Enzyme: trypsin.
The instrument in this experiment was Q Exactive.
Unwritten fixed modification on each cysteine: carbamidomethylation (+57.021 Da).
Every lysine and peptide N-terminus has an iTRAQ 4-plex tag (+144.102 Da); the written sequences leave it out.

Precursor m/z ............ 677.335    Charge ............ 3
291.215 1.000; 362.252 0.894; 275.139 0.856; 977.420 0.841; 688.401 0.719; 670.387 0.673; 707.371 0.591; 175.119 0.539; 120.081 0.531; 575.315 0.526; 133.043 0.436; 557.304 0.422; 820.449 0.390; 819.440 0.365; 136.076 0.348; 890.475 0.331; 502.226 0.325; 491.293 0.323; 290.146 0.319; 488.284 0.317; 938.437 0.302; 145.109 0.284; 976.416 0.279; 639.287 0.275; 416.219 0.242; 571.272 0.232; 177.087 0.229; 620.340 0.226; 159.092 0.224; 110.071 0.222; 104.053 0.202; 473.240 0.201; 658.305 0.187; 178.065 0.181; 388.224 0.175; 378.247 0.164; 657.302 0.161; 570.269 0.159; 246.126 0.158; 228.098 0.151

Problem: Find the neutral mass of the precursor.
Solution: Evaluating 3 × (m/z − 1.00728) gives 2028.983 Da.

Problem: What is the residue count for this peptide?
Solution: 15 amino acid residues.

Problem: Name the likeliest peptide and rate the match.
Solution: {"TLESIMACCLSEEAK": 0.99}

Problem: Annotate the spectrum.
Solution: Imm-M 104.053; Imm-C(cam) 133.043; intact tag 145.109; y(1) 291.215; y(2) 362.252; b(3) 488.284; y(3) 491.293; b(4)-H2O 557.304; b(4) 575.315; y(4) 620.340; b(5)-H2O 670.387; b(5) 688.401; y(5) 707.371; b(6) 819.440; y(6) 820.449; b(7) 890.475

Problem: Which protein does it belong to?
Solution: Guanine nucleotide-binding protein G(q) subunit alpha (Gnaq, P21279), residues 2 to 16.